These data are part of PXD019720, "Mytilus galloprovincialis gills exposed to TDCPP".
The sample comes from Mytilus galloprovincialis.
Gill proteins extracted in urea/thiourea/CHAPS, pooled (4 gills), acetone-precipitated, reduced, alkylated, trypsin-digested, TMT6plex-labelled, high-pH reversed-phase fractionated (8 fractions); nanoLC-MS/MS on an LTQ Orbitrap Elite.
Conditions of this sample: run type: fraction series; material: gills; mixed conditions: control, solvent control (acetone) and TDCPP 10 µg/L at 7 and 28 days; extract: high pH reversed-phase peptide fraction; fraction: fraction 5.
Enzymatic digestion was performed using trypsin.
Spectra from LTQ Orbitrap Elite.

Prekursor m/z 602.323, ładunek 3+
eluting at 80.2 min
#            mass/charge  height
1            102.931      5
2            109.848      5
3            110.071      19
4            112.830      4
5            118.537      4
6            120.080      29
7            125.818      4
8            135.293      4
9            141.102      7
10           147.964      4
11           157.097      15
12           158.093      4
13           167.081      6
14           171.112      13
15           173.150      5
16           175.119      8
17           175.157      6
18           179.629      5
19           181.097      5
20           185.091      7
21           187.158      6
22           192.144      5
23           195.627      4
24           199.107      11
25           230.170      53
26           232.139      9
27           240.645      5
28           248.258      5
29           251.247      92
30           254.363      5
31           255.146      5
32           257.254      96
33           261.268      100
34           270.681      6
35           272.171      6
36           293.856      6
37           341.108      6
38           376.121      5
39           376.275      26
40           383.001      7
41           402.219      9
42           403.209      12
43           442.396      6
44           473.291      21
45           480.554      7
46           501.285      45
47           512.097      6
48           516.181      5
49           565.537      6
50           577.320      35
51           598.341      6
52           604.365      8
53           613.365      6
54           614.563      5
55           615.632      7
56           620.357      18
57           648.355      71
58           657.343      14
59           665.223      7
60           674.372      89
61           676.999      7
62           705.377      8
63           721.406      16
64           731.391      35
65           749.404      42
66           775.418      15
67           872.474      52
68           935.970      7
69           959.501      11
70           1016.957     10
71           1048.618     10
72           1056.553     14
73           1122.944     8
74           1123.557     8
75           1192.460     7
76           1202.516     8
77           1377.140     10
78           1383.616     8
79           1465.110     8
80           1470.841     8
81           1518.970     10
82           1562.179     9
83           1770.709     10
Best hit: [TMT6plex]-DGVFTPSPTPPAHPR
Estimated probability: 99%
Modifications: a TMT 6/10/11-plex tag on the N-terminus | Chemical formula: C79[13C]4H126N21[15N]O23 | Calculated mass: 1803.9471 Da | Cleavages seen: 11 of 14 | Measured neutral mass: 1803.947 Da | Order not fixed by the main ion series: D1-G2, P11-H13
Explained peaks:
y1 175.119
y2 272.171
y5 577.320
y6 674.372
y7 775.418
y8 872.474
y9 959.501
y10 1056.553
b2 402.219
b3 501.285
b4 648.355
b5 749.404
y1-NH3 158.093
y2-NH3 255.146
y6-NH3 657.343
b5-H2O 731.391
a3 473.291
a4 620.357
a5 721.406
PPAH internal 403.209
immonium H 110.071
immonium F 120.080
intact tag 230.170